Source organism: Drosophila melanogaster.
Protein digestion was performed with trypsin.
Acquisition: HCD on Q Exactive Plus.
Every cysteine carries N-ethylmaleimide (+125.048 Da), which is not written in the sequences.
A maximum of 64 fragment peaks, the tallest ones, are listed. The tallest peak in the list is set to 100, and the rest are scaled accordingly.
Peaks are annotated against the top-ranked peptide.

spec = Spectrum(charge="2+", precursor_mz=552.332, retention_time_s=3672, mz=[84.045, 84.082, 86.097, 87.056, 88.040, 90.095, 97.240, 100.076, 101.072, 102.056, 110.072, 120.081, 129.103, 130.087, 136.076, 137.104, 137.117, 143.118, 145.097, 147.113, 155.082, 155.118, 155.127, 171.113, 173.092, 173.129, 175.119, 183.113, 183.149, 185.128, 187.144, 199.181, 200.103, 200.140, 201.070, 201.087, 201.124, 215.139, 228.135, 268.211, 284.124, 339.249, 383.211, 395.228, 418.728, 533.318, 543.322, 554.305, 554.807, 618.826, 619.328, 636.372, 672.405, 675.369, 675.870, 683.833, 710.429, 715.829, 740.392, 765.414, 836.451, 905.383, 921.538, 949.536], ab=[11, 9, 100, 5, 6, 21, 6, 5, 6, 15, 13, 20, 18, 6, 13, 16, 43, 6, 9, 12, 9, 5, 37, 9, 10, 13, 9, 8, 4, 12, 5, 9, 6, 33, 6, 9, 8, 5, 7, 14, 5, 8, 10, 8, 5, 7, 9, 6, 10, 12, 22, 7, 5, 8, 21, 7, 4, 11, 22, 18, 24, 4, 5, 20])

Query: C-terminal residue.
Lysine, K.

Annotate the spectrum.
- 84.045: Imm-E-18
- 86.097: Imm-L/I
- 88.040: Imm-D
- 101.072: Imm-Q
- 102.056: Imm-E
- 137.117: y(1)-18
- 155.127: y(1)
- 268.211: y(2)
- 339.249: y(3)
- 383.211: b(6)(2+)
- 395.228: b(3)
- 418.728: b(7)(2+)
- 543.322: precursor-18(2+)
- 636.372: b(5)
- 765.414: b(6)
- 836.451: b(7)
- 921.538: a(8)
- 949.536: b(8)

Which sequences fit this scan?
R(+10)LDIQEALK(+8) 0.99

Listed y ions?
y1, y2 and y3.